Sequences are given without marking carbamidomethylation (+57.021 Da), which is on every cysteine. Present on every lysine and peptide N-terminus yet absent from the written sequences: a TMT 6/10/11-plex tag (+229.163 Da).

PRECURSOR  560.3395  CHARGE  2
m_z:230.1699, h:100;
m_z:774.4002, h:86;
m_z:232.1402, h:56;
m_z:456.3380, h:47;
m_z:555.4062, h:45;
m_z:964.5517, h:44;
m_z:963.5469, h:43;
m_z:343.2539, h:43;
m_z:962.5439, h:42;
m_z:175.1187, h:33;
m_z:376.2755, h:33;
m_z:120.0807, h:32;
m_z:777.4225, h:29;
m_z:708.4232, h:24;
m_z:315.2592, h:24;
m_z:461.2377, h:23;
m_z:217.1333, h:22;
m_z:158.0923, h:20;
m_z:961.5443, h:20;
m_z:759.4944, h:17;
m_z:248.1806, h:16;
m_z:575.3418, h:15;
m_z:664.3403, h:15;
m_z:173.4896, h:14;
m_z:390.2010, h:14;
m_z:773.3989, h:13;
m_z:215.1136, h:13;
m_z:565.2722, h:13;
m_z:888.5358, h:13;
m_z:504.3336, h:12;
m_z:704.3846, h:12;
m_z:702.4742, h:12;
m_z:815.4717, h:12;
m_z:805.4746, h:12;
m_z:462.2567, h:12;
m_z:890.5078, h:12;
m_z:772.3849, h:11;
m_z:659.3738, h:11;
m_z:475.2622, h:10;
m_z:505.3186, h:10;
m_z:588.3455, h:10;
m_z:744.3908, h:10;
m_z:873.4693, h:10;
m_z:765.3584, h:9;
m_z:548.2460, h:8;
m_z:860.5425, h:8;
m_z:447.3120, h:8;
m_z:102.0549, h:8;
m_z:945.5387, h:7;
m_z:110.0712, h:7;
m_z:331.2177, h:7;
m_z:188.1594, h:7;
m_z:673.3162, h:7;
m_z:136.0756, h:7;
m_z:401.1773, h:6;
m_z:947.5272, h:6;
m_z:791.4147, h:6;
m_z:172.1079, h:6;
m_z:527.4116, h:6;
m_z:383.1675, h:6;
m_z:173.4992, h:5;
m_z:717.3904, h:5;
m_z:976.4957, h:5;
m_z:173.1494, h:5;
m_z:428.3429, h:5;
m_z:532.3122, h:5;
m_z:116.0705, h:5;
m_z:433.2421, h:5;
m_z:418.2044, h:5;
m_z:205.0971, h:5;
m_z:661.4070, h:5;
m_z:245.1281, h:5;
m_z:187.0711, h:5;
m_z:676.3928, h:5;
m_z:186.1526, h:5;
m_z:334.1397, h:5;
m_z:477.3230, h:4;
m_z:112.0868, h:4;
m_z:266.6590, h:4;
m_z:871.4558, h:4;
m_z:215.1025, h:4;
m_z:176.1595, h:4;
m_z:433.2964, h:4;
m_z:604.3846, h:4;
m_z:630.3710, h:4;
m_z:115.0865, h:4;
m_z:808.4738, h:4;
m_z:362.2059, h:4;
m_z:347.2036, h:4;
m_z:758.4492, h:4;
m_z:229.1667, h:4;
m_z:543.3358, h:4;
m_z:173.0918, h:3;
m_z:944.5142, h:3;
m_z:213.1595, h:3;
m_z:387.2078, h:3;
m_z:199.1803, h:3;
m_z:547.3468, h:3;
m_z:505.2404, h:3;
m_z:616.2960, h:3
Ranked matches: {"LLVFGEGR": 0.99}
Chemical formula: C49[13C]4H87N12[15N]O13; Explained intensity: 42%; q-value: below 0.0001; Species: Sus scrofa; Order not shown by the fragments: none
Fragment ions: imm E 102.0549, imm R-17 112.0868, imm F 120.0807, y1-17 158.0923, y1 175.1187, y2-17 215.1136, tag ion 230.1699, y2 232.1402, a1 315.2592, internal FGE 334.1397, b1 343.2539, y4-17 401.1773, y4 418.2044, a2 428.3429, b2 456.3380, a3 527.4116, y5-17 548.2460, b3 555.4062, y5 565.2722, y6 664.3403, b4 702.4742, b5 759.4944, y7 777.4225, a6 860.5425, b6 888.5358
Likely co-fragmented peptide: CAVVDVPFGGAK [z=3] - y1 376.2755, y2 447.3120, b2 461.2377, y3 504.3336, b4 659.3738, y5 708.4232, b5 774.4002, y6 805.4746, b6 873.4693

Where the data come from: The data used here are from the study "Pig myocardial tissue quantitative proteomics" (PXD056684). The analysed material came from Sus scrofa domesticus. Sample conditions: strain: Large White; material: myocardial tissue. Enzymatic digestion was performed using trypsin. Instrument and fragmentation method: Orbitrap Fusion, HCD.